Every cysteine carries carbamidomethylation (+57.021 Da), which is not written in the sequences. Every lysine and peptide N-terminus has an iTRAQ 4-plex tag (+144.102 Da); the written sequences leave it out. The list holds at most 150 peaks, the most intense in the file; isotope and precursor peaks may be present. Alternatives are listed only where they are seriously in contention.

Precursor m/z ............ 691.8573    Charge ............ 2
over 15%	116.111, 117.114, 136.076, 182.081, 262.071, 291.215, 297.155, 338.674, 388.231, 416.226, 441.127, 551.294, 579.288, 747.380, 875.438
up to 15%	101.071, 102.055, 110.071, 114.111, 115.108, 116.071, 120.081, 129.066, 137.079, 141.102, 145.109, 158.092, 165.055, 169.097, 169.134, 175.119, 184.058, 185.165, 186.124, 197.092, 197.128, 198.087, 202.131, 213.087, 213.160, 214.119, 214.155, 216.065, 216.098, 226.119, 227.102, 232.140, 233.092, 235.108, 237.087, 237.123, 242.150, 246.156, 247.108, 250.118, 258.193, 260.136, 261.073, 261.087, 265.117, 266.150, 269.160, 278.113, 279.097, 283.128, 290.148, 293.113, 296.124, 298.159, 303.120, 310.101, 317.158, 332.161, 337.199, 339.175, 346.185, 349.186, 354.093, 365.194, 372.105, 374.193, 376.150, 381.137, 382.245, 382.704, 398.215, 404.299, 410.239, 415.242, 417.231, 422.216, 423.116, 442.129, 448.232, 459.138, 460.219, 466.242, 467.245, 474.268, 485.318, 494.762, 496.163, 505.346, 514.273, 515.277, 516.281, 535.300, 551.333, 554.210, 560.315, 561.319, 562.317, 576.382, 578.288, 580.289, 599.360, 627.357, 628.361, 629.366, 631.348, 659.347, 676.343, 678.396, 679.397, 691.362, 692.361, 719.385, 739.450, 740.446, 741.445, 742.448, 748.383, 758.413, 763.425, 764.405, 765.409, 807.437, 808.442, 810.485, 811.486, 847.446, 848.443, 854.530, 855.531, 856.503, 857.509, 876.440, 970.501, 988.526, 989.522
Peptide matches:
1. DGVYPAQLVNY - 99%
Monoisotopic mass: 1381.7000 Da
Precursor mass error: +0.1 ppm
Share of listed intensity explained: 56%
Bond coverage: 10 of 10
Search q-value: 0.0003
Source protein: Huntingtin-interacting protein 1-related protein (Hip1r, Q9JKY5)
Location: 1058-1068
Organism: Mus musculus
Order not fixed by the main ion series: none
Labelled peaks:
m/z 101.071: imm. Q
m/z 114.111: tag reporter
m/z 115.108: tag reporter
m/z 116.111: tag reporter
m/z 117.114: tag reporter
m/z 136.076: imm. Y
m/z 137.079: imm. Y isotope
m/z 141.102: int. PA-CO
m/z 145.109: cleaved tag
m/z 169.097: int. PA
m/z 182.081: y(1)
m/z 185.165: int. LV-CO
m/z 186.124: int. VN-CO
m/z 213.160: int. LV
m/z 214.119: int. VN
m/z 214.155: int. QL-CO
m/z 232.140: a(1)
m/z 242.150: int. QL
m/z 260.136: b(1)
m/z 278.113: y(2)-H2O
m/z 279.097: y(2)-NH3
m/z 296.124: y(2)
m/z 297.155: int. PAQ
m/z 298.159: int. PAQ isotope
m/z 317.158: b(2)
m/z 332.161: int. YPA
m/z 388.231: a(3)
m/z 398.215: b(3)-H2O
m/z 410.239: int. PAQL
m/z 416.226: b(3)
m/z 417.231: b(3) isotope
m/z 460.219: int. YPAQ
m/z 551.294: a(4)
m/z 579.288: b(4)
m/z 580.289: b(4) isotope
m/z 676.343: b(5)
m/z 719.385: a(6)
m/z 747.380: b(6)
m/z 748.383: b(6) isotope
m/z 847.446: a(7)
m/z 848.443: a(7) isotope
m/z 875.438: b(7)
m/z 876.440: b(7) isotope
m/z 988.526: b(8)
m/z 989.522: b(8) isotope

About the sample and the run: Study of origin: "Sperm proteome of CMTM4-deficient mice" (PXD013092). Source organism: Mus musculus. Sample details: material: sperm; itraq mix: Cmtm4 knockout and wild type. Enzymatic digestion was performed using trypsin. What were the spectra measured on? Q Exactive.